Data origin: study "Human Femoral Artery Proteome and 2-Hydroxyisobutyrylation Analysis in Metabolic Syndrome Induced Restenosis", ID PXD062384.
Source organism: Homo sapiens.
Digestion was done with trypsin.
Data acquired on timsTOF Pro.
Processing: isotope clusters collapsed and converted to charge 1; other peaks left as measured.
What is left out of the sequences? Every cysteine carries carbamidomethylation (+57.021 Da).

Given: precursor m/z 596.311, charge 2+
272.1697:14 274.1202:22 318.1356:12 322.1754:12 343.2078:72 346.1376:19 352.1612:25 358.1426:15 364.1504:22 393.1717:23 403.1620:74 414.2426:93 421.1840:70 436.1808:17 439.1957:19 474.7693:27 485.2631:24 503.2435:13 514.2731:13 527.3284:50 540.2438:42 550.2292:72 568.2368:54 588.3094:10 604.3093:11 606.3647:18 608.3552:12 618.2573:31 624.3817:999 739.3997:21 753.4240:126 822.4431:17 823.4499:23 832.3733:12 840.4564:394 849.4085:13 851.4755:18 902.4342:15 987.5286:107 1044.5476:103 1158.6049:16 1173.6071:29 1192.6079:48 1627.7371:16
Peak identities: 272.17 -> y2+, 343.21 -> y3+, 414.24 -> y4+, 527.33 -> y5+, 624.38 -> y6+, 753.42 -> y7+, 840.46 -> y8+, 987.53 -> y9+, 1044.55 -> y10+, 352.16 -> b3+, 439.20 -> b4+, 568.24 -> b5+, 849.41 -> b8+, 822.44 -> y8-H2O+, 485.26 -> y9-H2O++, 514.27 -> y10-NH3++, 421.18 -> b4-H2O+, 550.23 -> b5-H2O+, 902.43 -> b9-H2O+, 540.24 -> a5+, 346.14 -> FSE-H2O internal, 364.15 -> FSE internal
Rank 1: FGFSEPLAAPR
Chance of being right: 0.99
PTMs: none; Monoisotopic mass: 1190.6084 Da; Share of listed intensity explained: 83%; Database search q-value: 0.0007; Protein's organism: Homo sapiens; Neutral mass: 1190.607 Da; Peptide ends: one end was not made by the enzyme